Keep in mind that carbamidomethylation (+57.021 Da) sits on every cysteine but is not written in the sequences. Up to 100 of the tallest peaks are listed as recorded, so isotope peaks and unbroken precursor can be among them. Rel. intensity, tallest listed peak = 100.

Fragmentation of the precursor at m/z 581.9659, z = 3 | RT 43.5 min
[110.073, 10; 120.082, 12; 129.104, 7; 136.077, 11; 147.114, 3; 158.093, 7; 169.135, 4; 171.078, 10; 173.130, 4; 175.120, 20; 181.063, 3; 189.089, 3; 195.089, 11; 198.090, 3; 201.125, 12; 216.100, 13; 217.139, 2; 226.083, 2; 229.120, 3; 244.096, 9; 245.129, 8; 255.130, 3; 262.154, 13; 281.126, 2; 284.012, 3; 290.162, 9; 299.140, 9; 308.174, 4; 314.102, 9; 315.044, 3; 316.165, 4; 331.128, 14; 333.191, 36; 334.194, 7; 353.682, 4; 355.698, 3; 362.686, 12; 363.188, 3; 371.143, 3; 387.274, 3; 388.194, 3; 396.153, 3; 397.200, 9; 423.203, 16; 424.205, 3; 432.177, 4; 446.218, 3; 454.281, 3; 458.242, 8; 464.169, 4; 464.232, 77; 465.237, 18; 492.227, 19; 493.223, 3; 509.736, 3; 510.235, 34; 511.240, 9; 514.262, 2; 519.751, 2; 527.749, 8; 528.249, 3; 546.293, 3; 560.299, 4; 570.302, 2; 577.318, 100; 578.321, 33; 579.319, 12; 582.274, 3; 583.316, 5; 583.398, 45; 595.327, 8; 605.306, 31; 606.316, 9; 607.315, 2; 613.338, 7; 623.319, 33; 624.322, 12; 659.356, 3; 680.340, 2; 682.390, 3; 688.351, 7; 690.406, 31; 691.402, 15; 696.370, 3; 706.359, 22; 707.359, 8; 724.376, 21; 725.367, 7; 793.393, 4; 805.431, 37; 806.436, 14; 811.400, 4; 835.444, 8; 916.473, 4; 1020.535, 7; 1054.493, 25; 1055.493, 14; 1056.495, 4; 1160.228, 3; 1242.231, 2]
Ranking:
* HGLDSITSQDILMASR (99%)
PTMs: none
Formula: C72H122N22O26S
Calculated monoisotopic mass: 1742.8621 Da
Mass error: +7.9 ppm
Share of listed intensity explained: 76%
Bonds covered: 14 of 15
From protein: Spermatogenesis-associated protein 46 (SPATA46, Q5T0L3)
Protein's organism: Homo sapiens
Order taken from the database: H1-G2
Annotation:
110.073: immonium H
158.093: y1-NH3
171.078: internal TS-H2O
173.130: internal SI-CO
175.120: y1
189.089: internal TS
195.089: b2
198.090: internal SQ-H2O
201.125: internal SI
216.100: internal SQ
229.120: internal LD
244.096: internal QD
245.129: y2-NH3
262.154: y2
290.162: b3-H2O
308.174: b3
316.165: y3-NH3
331.128: internal SQD
333.191: y3
334.194: y3+i
353.682: b7-H2O^2
362.686: b7^2
363.188: b7^2+i
397.200: b8-H2O^2
423.203: b4
424.205: b4+i
432.177: internal TSQD
446.218: y4-H2O
458.242: y8-H2O^2
464.232: y4
465.237: y4+i
492.227: b5-H2O
510.235: b5
511.240: b5+i
527.749: b10^2
528.249: b10^2+i
577.318: y5
578.321: y5+i
595.327: a6
605.306: b6-H2O
623.319: b6
624.322: b6+i
690.406: y6
696.370: a7
706.359: b13^2
724.376: b7
793.393: b8-H2O
805.431: y7
806.436: y7+i
811.400: b8
916.473: y8-NH3
1054.493: b10
1055.493: b10+i
1056.495: b10+2i

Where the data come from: The sample material stems from Homo sapiens. Cleavage enzyme: trypsin. Fragmentation by HCD.